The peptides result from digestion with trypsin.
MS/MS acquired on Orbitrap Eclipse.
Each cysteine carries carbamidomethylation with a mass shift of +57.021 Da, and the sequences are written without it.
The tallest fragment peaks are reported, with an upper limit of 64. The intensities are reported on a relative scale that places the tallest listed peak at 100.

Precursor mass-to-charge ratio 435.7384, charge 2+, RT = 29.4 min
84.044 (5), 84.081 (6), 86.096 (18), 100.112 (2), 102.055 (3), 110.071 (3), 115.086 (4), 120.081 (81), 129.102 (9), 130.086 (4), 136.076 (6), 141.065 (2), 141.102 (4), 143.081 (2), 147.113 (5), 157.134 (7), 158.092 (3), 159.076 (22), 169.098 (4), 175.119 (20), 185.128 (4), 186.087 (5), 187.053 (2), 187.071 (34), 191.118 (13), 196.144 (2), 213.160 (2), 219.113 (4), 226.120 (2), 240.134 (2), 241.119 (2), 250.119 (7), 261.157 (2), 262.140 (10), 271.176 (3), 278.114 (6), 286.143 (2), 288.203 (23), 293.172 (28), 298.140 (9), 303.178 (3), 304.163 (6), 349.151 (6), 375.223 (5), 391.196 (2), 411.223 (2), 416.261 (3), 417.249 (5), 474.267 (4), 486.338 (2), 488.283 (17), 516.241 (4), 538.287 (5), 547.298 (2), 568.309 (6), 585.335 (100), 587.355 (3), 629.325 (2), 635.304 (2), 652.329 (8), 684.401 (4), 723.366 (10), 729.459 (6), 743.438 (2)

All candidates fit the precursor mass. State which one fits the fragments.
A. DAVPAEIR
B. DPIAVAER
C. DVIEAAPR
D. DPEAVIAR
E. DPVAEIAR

Option A. The matched b and y ions number 9 for A, 3 for B, 1 for C, 1 for D and 2 for E.

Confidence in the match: 99%
What each peak is: 175.12 y1 | 288.20 y2 | 417.25 y3 | 488.28 y4 | 585.34 y5 | 293.17 y5^2 | 684.40 y6 | 187.07 b2 | 286.14 b3 | 158.09 y1-NH3 | 271.18 y2-NH3 | 568.31 y5-NH3 | 159.08 a2 | 141.10 PA-CO internal | 169.10 PA internal | 298.14 PAE internal | 411.22 PAEI internal | 84.04 E-H2O immonium | 86.10 L/I immonium | 102.06 E immonium